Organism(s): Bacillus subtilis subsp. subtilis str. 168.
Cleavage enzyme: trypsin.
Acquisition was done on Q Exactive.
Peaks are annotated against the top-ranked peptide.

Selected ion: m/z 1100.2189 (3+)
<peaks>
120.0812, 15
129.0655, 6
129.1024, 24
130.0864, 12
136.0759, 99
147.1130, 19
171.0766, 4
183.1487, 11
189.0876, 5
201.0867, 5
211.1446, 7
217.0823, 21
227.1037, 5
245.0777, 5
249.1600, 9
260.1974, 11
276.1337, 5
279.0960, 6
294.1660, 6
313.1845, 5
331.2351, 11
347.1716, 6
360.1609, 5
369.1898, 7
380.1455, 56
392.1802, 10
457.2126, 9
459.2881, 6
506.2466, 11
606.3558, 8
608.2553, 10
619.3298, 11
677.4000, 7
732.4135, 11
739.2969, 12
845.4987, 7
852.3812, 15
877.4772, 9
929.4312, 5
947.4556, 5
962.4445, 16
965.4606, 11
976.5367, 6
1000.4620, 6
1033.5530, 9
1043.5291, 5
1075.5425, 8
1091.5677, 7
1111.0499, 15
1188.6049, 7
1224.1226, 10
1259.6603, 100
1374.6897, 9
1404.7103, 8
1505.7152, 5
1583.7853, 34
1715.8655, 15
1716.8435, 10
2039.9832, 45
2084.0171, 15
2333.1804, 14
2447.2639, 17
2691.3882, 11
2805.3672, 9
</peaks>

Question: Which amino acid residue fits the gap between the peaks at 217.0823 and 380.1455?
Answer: Spacing 163.0632 -> tyrosine (Y), residue mass 163.0633.

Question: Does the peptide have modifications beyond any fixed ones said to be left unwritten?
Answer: No, none.

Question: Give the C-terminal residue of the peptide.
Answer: Lysine, written K.

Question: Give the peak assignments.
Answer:
147.1130 y1 +K
260.1974 y2 +L
331.2351 y3 +A
459.2881 y4 +Q
606.3558 y5 +F
677.4000 y6 +A
877.4772 y8 +AE
976.5367 y9 +V
1033.5530 y10 +G
1259.6603 y12 +PE
1374.6897 y13 +D
1505.7152 y14 +M
1715.8655 y16 +PL
2084.0171 y19 +RPD
1111.0499 y20^2+ +H
2447.2639 y22 +LI
1224.1226 y22^2+
2691.3882 y24 +ML
217.0823 b2 +TD
380.1455 b3 +Y
608.2553 b5 +ID
739.2969 b6 +M
852.3812 b7 +L
965.4606 b8 +L
1583.7853 b13
2039.9832 b17
129.1024 y1-18
130.0864 y1-17
947.4556 b8-18
189.0876 a2
183.1487 int(PL-28)
201.0867 int(AE)
211.1446 int(PL)
227.1037 int(PE)
276.1337 int(FQ)
279.0960 int(DY)
294.1660 int(HR)
313.1845 int(QAL)
347.1716 int(AFQ)
360.1609 int(IDM)
369.1898 int(RPD)
392.1802 int(DYI)
457.2126 int(DPLM)
506.2466 int(HRPD)
120.0812 immonium F
136.0759 immonium Y

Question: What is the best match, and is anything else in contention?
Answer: TDYIDMLLIHRPDPLMDPEGVAEAFQALK
P(correct): 0.99

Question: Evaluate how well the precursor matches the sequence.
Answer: Calculated m/z 1100.2211 implies an error of -2.0 ppm.

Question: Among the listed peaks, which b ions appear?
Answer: b2, b3, b5, b6, b7, b8, b13 and b17.

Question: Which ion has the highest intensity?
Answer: What appears at m/z 1259.6603 is y12, namely the last 12 residues (PEGVAEAFQALK), charge 1+.

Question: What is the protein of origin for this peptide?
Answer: Uncharacterized oxidoreductase YcsN (ycsN, P42972), residues 119 to 147.